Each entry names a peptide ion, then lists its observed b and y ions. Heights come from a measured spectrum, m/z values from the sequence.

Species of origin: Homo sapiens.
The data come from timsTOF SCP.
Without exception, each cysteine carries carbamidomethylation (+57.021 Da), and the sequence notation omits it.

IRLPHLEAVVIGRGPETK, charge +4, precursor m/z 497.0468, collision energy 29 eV
309.20/73 (b5++)
383.28/68 (b3)
430.26/70 (b7++)
465.78/80 (b8++)
474.26/54 (y4)
617.39/99 (b5)
628.35/72 (y12++)
744.40/33 (y7)
857.48/75 (y8)
858.49/100 (y16++)
956.55/41 (y9)

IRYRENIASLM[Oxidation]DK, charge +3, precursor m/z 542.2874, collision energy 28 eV
262.14/97 (y2)
359.70/83 (b5++)
473.27/76 (b7++)
522.26/59 (y4)
552.30/99 (b9++)
589.36/61 (b4)
609.29/55 (y5)
678.33/77 (y11++)
680.33/69 (y6)
682.36/81 (b11++)
739.87/100 (b12++)
756.39/30 (y12++)
832.44/17 (b6)
907.46/26 (y8)

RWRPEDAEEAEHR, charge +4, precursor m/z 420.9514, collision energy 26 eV
312.18/33 (y2)
363.20/84 (b5++)
420.71/93 (b6++)
421.19/56 (y7++)
441.22/76 (y3)
456.23/43 (b7++)
478.71/33 (y8++)
512.26/40 (y4)
520.75/54 (b8++)
585.27/100 (b9++)
620.79/54 (b10++)
641.30/38 (y5)
685.31/20 (b11++)
770.34/43 (y6)

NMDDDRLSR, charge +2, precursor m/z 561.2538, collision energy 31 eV
262.15/91 (y2)
361.12/98 (b3)
375.24/95 (y3)
531.34/10 (y4)
646.36/60 (y5)
747.27/84 (b6)
876.42/100 (y7)
947.39/95 (b8)

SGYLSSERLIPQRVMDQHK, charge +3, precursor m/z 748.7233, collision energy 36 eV
412.23/47 (y3)
440.71/9 (b8++)
497.25/100 (b9++)
527.26/60 (y4)
569.79/81 (y9++)
744.40/33 (b13++)
868.96/75 (y14++)
880.42/44 (b8)
916.97/77 (b16++)
981.00/56 (b17++)
993.50/70 (b9)

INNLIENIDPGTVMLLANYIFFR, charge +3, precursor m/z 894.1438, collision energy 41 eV
322.19/57 (y2)
342.18/93 (b3)
455.26/81 (b4)
465.75/100 (y7++)
469.26/70 (y3)
522.29/53 (y8++)
568.35/49 (b5)
582.34/42 (y4)
693.88/61 (y11++)
745.40/58 (y5)
811.43/42 (b7)
821.44/48 (y14++)
859.45/89 (y6)
878.96/47 (y15++)
924.51/36 (b8)
930.48/41 (y7)
935.50/41 (y16++)
1039.54/18 (b9)
1043.57/49 (y8)
1057.04/61 (y18++)
1156.65/74 (y9)
1287.69/34 (y10)
1294.66/53 (b12)

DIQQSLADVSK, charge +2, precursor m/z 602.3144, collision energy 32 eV
357.18/45 (b3)
448.24/32 (y4)
519.28/14 (y5)
572.27/49 (b5)
632.36/47 (y6)
719.39/100 (y7)
847.45/40 (y8)
975.51/55 (y9)

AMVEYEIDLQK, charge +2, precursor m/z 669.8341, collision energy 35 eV
203.08/72 (b2)
275.17/74 (y2)
302.15/7 (b3)
388.26/84 (y3)
431.20/60 (b4)
503.28/93 (y4)
594.26/59 (b5)
616.37/100 (y5)
745.41/68 (y6)
908.47/62 (y7)
1037.52/22 (y8)
1136.58/27 (y9)

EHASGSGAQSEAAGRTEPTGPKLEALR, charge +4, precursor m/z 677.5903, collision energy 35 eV
267.11/60 (b2)
338.15/100 (b3)
349.15/55 (b8++)
425.18/61 (b4)
442.27/58 (y8++)
456.69/81 (b10++)
488.28/58 (y4)
541.32/61 (y10++)
601.37/46 (y5)
605.84/39 (y11++)
626.25/28 (b7)
697.29/32 (b8)
729.46/35 (y6)
762.93/59 (y14++)
798.45/53 (y15++)
813.86/77 (b17++)
825.35/30 (b9)
826.51/58 (y7)
833.97/72 (y16++)
862.39/5 (b18++)
883.54/61 (y8)
898.49/56 (y17++)
912.38/49 (b10)
1041.42/27 (b11)
1070.06/25 (y21++)
1081.64/14 (y10)
1185.60/23 (y24++)
1210.68/43 (y11)

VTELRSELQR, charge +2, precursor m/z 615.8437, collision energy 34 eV
330.17/78 (b3)
416.26/100 (y3)
545.30/68 (y4)
599.35/68 (b5)
632.34/58 (y5)
686.38/61 (b6)
815.43/18 (b7)
928.51/59 (b8)
1056.57/25 (b9)